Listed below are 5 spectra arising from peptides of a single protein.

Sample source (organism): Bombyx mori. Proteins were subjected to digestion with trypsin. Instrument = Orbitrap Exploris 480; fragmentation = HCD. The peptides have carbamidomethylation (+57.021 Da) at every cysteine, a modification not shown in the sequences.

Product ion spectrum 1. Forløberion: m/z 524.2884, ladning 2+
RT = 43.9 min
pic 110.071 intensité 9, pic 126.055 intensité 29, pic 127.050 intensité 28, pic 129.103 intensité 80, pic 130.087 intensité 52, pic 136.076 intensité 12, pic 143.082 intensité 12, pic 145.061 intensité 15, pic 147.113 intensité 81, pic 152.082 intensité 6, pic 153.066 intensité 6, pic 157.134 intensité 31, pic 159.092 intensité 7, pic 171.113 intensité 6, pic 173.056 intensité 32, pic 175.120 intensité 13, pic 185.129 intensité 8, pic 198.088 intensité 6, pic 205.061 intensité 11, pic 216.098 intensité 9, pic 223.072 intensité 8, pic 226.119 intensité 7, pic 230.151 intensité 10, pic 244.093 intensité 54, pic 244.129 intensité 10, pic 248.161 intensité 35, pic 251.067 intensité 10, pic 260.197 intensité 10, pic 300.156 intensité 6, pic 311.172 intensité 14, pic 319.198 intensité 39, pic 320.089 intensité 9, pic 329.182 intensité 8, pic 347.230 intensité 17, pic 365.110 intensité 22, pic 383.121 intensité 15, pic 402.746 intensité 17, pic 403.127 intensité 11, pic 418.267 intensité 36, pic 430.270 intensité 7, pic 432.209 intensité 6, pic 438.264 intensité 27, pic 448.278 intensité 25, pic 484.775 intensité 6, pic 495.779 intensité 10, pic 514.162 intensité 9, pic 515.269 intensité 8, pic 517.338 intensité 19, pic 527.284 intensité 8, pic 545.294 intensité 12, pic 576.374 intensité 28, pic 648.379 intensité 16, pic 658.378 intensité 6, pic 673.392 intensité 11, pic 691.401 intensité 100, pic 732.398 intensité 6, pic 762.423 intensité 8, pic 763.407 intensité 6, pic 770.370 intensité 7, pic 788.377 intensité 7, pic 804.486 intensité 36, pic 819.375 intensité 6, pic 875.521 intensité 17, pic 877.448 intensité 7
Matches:
  GDAIDKTSLK	0.99
Fragment annotation:
129.10 → y1-H2O
130.09 → y1-NH3
145.06 → a2
147.11 → y1
157.13 → int AI-CO
173.06 → b2
185.13 → int AI
216.10 → a3
230.15 → int KT
244.09 → b3
244.13 → int DK
260.20 → y2
300.16 → int DAI
347.23 → y3
402.75 → y7^2
430.27 → y4-H2O
432.21 → int DKTS
438.26 → y8^2
448.28 → y4
495.78 → y9^2
576.37 → y5
673.39 → y6-H2O
691.40 → y6
770.37 → b8-H2O
788.38 → b8
804.49 → y7
875.52 → y8

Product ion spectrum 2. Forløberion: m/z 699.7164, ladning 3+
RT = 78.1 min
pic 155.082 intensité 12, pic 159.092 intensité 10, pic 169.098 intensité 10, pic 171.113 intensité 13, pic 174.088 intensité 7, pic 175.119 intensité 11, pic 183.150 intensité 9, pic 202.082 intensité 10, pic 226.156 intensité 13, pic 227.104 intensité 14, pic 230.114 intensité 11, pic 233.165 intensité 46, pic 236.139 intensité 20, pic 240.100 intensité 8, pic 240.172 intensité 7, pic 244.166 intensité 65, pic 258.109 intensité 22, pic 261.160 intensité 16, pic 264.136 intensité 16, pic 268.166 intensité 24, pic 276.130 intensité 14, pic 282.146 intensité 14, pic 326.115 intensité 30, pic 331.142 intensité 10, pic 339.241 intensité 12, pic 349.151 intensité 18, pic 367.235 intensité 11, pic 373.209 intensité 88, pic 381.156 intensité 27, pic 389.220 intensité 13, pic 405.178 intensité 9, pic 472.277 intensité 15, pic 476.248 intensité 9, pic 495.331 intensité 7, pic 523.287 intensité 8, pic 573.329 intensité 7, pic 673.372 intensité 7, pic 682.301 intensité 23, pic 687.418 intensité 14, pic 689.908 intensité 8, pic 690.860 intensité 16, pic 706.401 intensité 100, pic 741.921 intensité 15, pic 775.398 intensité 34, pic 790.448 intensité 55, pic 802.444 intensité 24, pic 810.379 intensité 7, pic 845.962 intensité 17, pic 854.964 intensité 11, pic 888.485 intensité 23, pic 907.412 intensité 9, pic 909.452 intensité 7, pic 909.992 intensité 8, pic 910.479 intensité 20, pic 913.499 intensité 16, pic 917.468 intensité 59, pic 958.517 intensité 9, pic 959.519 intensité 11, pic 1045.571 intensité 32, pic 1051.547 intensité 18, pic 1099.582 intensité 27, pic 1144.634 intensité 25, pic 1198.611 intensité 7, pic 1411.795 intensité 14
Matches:
  IFQEPAPGIVKN(+0.98)DQVVVSR	0.99
Fragment annotation:
175.12 → y1
233.17 → a2
261.16 → b2
268.17 → int PGI
367.24 → int PGIV
389.22 → b3
405.18 → int FQE
495.33 → int PGIVK
523.29 → y9^2
687.42 → y6
706.40 → y13^2
741.92 → y14^2
790.45 → y15^2
802.44 → y7
845.96 → y16-H2O^2
854.96 → y16^2
909.99 → b17-NH3^2
910.48 → y17-NH3^2
917.47 → y8
1045.57 → y9
1144.63 → y10
1411.80 → y13

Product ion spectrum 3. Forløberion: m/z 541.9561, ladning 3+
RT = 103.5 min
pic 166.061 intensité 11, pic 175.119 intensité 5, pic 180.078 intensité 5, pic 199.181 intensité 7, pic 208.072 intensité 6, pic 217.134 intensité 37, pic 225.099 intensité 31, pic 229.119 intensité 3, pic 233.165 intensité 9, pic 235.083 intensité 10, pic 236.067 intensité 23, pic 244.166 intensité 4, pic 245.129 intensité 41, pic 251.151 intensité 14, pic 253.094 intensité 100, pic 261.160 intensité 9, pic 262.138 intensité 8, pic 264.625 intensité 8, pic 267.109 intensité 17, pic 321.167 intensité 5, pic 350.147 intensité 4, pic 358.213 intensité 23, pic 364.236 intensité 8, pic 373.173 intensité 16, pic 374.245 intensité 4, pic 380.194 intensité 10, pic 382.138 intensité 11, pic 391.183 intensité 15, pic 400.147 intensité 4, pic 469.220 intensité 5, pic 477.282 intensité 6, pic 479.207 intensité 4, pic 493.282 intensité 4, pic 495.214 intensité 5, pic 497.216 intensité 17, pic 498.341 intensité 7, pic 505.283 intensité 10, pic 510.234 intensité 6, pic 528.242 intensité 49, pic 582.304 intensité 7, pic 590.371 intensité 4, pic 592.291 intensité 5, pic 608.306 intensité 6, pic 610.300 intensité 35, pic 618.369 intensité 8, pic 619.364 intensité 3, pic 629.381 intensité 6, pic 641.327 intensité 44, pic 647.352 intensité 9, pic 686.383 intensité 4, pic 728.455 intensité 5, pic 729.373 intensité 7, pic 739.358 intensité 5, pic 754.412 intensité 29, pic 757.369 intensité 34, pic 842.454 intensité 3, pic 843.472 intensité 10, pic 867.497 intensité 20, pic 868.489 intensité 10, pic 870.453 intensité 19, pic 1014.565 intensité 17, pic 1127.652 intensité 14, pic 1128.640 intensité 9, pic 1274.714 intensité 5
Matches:
  DHPFLFLILHEDK	0.99
Fragment annotation:
217.13 → int PF-CO
225.10 → a2
233.17 → int FL-CO
235.08 → b2-H2O
245.13 → int PF
251.15 → int LH
253.09 → b2
261.16 → int FL
262.14 → y2
264.63 → y4^2
267.11 → int HE
321.17 → y5^2
350.15 → b3
358.21 → int PFL
364.24 → int ILH
373.17 → y3-H2O
374.25 → int LFL
380.19 → int LHE
382.14 → int HED
391.18 → y3
469.22 → a4
479.21 → b4-H2O
493.28 → int ILHE
497.22 → b4
505.28 → int PFLF
510.23 → y4-H2O
528.24 → y4
582.30 → a5
592.29 → b5-H2O
610.30 → b5
618.37 → int PFLFL
641.33 → y5
686.38 → y11^2
729.37 → a6
739.36 → b6-H2O
754.41 → y6
757.37 → b6
842.45 → a7
867.50 → y7
870.45 → b7
1014.57 → y8
1127.65 → y9
1274.71 → y10

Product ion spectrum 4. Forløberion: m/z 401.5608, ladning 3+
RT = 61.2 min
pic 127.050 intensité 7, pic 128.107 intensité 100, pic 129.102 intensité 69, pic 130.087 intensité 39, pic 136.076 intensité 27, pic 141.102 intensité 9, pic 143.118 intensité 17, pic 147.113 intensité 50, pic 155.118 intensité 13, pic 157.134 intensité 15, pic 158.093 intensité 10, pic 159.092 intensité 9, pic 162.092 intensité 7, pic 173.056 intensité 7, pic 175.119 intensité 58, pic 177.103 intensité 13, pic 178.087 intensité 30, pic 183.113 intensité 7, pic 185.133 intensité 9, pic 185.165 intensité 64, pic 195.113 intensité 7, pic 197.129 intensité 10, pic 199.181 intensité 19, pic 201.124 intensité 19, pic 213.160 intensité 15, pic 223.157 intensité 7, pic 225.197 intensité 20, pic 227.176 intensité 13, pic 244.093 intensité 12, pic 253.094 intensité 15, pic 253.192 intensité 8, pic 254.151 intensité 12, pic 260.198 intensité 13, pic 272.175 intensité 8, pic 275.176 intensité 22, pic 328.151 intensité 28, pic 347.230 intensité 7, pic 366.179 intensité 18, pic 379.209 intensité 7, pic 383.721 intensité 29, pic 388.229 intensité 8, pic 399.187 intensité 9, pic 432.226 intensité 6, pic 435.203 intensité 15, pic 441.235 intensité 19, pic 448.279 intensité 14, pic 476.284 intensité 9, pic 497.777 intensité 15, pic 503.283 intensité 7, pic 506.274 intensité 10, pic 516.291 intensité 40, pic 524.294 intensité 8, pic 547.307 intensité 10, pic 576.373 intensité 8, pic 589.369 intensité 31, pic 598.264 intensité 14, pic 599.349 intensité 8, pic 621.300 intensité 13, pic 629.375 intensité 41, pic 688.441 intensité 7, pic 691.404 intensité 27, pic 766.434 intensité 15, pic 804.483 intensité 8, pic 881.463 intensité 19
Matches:
  (+42.01)-LGDAIDKTSLK	0.90
Fragment annotation:
128.11 → a1
129.10 → y1-H2O
130.09 → y1-NH3
147.11 → y1
195.11 → b2-H2O
244.09 → int GDA
260.20 → y2
328.15 → b3
347.23 → y3
399.19 → b4
448.28 → y4
524.29 → y10^2
576.37 → y5
691.40 → y6
804.48 → y7

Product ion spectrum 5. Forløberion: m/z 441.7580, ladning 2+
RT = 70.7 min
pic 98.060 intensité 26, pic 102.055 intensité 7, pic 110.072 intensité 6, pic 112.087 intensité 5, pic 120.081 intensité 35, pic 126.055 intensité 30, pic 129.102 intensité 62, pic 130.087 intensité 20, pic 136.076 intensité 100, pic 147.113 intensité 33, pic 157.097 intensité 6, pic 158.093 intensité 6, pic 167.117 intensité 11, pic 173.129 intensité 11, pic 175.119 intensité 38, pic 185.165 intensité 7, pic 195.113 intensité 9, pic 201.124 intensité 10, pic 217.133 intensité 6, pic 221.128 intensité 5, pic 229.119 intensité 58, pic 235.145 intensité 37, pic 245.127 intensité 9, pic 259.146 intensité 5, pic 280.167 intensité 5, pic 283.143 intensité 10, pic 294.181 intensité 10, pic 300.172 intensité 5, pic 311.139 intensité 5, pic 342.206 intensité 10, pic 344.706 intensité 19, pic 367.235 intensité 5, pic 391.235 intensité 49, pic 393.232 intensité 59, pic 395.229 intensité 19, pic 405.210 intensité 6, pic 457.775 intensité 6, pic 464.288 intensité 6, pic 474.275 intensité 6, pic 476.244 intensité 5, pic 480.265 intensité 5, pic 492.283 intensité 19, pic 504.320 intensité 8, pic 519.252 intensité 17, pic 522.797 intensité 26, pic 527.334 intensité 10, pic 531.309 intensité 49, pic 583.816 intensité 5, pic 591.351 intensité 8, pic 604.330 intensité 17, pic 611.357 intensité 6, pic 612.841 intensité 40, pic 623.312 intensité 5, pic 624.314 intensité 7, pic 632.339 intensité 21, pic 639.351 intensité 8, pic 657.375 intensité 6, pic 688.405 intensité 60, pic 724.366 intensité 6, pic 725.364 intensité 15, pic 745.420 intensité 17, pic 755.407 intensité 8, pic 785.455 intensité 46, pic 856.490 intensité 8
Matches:
  PPPSLPFK	0.99
Fragment annotation:
120.08 → immonium F
129.10 → y1-H2O
130.09 → y1-NH3
147.11 → y1
167.12 → a2
195.11 → b2
294.18 → y2
344.71 → y6^2
391.24 → y3
393.23 → y7^2
395.23 → int PPSL
464.29 → a5
474.28 → b5-H2O
492.28 → b5
504.32 → y4
591.35 → y5
639.35 → int PPSLPF
688.41 → y6
785.46 → y7

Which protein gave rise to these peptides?
Chymotrypsin inhibitor CI-8A (Q967V9).

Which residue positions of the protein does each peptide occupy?
LGDAIDKTSLK (29-39), GDAIDKTSLK (30-39), IFQEPAPGIVKNDQVVVSR (314-332), PPPSLPFK (365-372), DHPFLFLILHEDK (374-386).

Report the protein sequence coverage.
13% coverage, from 51 of 395 residues.